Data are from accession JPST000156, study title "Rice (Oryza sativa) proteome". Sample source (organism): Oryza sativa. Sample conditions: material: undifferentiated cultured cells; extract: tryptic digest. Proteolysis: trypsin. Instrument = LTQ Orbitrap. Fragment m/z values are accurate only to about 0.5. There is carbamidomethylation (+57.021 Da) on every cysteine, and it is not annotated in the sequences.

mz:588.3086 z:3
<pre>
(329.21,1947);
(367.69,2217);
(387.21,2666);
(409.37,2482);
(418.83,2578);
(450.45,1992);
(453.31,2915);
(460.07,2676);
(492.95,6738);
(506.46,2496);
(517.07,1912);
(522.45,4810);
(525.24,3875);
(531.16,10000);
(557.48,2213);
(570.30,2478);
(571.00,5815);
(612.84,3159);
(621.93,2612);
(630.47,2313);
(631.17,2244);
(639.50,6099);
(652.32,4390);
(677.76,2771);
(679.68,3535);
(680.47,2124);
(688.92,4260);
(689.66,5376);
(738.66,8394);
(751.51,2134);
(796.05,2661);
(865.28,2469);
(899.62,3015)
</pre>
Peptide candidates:
* GDDVVHKLFTELAYR (confidence 99%)
PTMs: none; Calculated monoisotopic mass: 1761.9050 Da; Share of listed intensity explained: 56%; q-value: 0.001; From protein: 50S ribosomal protein L17 (Os01g0839300, A0A8J8XHB8); Protein's organism: Oryza sativa; Precursor neutral mass: 1761.904 Da; Stretches of unproven order: G1-D2, T10-E11, A13-R15
Interpreted peaks:
531.16: y13+++
738.66: y12++
492.95: y12+++
639.50: y10++
571.00: y9++
522.45: y4
688.92: y11++
899.62: y7
460.07: y11+++
387.21: b4
796.05: y13++
506.46: b9++
409.37: y3
751.51: b7
450.45: y7++